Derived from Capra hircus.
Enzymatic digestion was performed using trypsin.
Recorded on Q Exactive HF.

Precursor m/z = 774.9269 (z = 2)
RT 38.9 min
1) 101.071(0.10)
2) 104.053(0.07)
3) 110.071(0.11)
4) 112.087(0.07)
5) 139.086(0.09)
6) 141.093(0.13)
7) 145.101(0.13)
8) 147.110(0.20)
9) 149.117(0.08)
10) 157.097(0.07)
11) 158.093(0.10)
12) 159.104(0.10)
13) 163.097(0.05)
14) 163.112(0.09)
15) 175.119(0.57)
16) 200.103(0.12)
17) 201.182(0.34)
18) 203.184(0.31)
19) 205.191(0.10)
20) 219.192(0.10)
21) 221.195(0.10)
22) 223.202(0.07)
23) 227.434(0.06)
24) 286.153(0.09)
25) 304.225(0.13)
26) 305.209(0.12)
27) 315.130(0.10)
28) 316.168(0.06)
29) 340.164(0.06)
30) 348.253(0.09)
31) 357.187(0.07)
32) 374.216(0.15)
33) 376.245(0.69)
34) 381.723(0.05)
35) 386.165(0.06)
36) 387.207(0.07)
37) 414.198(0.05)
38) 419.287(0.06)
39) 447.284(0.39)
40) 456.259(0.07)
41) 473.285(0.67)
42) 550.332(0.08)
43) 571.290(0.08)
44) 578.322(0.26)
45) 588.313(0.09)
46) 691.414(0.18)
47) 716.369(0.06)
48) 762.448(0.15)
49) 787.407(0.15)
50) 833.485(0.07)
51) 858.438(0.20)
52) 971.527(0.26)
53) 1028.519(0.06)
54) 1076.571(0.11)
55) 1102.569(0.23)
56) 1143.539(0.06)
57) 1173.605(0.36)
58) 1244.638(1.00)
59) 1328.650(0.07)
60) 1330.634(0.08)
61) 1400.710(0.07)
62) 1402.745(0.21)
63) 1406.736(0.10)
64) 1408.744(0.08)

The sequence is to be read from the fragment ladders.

From precursor m/z 774.9269 and charge 2+, the neutral mass comes to 1547.839 Da.

y ions, from the C-terminus, starting at water plus a proton (19.018):
y1 175.119: +156.101 = R
y3 374.216: +199.097 = possibly A + Q (order not shown)
y4 473.285: +99.069 = V
y5 588.313: +115.028 = D
y6 716.369: +128.056 = Q
y7 787.407: +71.038 = A
y8 858.438: +71.031 = A
y9 971.527: +113.089 = L/I
y10 1102.569: +131.042 = M
y11 1173.605: +71.036 = A
From the last y ion up to MH+: 375.24 = A with the terminal +304.21

b fragments, read from the N-terminus, starting with one proton (1.007):
b1 376.245: +375.238 = A with the terminal +304.21
b2 447.284: +71.039 = A
b3 578.322: +131.038 = M
b4 691.414: +113.092 = L/I
b5 762.448: +71.034 = A
b6 833.485: +71.037 = A
b8 1076.571: +243.086 = possibly D + Q, or E + N, or G + W (order not shown)

Reading, N- to C-terminus: [+304.2054]-AAMLAAQDV<199.097>R (unresolved stretches are given as masses). L stands for leucine or isoleucine, which have the same mass.

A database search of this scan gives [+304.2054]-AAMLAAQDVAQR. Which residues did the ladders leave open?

AQ weighs 199.096, for the gap of 199.097.
The whole peptide comes to 1547.840 Da, against 1547.839 measured.

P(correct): 0.99
What each peak is: y1 (175.119); y3 (374.216); y4 (473.285); y5 (588.313); y6 (716.369); y7 (787.407); y8 (858.438); y9 (971.527); y10 (1102.569); y11 (1173.605); b1 (376.245); b2 (447.284); b3 (578.322); b4 (691.414); b5 (762.448); b6 (833.485); b8 (1076.571); y1-NH3 (158.093); y2-NH3 (286.153); y3-NH3 (357.187); y4-NH3 (456.259); y5-NH3 (571.290); a1 (348.253); a2 (419.287); a3 (550.332); internal AQ (200.103); internal AQD (315.130); internal AML (316.168); internal AAQD (386.165); internal AMLA (387.207); internal AQDV (414.198); Imm-Q (101.071); Imm-M (104.053); Imm-R-NH3 (112.087)